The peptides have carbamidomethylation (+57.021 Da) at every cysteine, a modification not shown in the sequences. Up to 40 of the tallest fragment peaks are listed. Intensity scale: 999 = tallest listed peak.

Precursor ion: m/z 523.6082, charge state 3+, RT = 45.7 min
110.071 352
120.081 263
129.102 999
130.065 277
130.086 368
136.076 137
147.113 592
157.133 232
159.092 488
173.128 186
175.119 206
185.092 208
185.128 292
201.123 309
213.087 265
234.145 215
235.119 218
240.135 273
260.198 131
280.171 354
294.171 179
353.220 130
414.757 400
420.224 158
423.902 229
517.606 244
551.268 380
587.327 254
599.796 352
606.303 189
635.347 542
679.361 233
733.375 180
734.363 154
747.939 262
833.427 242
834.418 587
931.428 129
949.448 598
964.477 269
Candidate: EKLPHMVQWWSK (99%)
PTMs: none
Molecular formula: C74H109N19O17S
Calculated monoisotopic mass: 1567.7970 Da
Share of listed intensity explained: 50%
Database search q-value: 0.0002
Residues whose order the peaks leave open: E1-L3
Assignments: y1 147.113, y2 234.145, y3 420.224, y4 606.303, y5 734.363, y6 833.427, y7 964.477, y8^2 551.268, y9^2 599.796, y1-18 129.102, y1-17 130.086, b2-18 240.135, b3-18 353.220, b5-18 587.327, b5-18^2 294.171, precursor-18^3 517.606, internal-PH 235.119, Imm-H 110.071, Imm-W 159.092

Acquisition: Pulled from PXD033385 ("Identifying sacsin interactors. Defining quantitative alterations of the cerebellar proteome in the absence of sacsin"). Species listed for the study: Homo sapiens and Mus musculus. The sample: strain: C57BL/6; material: cerebellum; genotype: Sacs knockout; extract: whole tissue lysate (8 M urea); method: Orbitrap Exploris 480. Proteolytic enzyme: trypsin. Which fragmentation method? HCD.